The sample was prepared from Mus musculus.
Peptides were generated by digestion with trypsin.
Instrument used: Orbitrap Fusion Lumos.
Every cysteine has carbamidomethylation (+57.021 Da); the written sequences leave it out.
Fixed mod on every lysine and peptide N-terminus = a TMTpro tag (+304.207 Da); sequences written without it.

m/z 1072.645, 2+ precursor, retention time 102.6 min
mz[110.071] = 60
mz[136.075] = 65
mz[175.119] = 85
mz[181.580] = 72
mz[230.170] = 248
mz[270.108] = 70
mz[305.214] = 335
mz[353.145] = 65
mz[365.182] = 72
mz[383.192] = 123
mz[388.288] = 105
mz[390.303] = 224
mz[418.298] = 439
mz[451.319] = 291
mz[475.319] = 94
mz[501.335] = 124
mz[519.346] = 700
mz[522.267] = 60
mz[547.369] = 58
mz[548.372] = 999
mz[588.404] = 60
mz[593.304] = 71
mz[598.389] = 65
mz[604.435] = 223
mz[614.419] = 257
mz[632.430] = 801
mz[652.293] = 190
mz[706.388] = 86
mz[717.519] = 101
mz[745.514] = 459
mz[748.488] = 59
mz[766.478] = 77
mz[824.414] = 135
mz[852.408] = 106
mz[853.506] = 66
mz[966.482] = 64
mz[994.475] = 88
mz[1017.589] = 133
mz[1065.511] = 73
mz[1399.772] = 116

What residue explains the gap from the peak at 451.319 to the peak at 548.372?
The match is proline (P): gap 97.053, residue mass 97.053.

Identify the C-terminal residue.
Lysine, K.

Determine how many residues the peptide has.
Residues: 15.

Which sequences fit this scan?
LTLLPPTSPGDTVPK
Match probability: 99%

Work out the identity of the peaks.
270.11 int(PGD); 305.21 cleaved tag; 383.19 int(PPTS); 390.30 a1; 418.30 b1; 451.32 y1; 501.34 b2-H2O; 519.35 b2; 548.37 y2; 604.44 a3; 614.42 b3-H2O; 632.43 b3; 717.52 a4; 745.51 b4; 748.49 y4; 1017.59 y7; 1399.77 y11

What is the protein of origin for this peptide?
Mannosyl-oligosaccharide glucosidase (Mogs, Q80UM7), residues 241 to 255.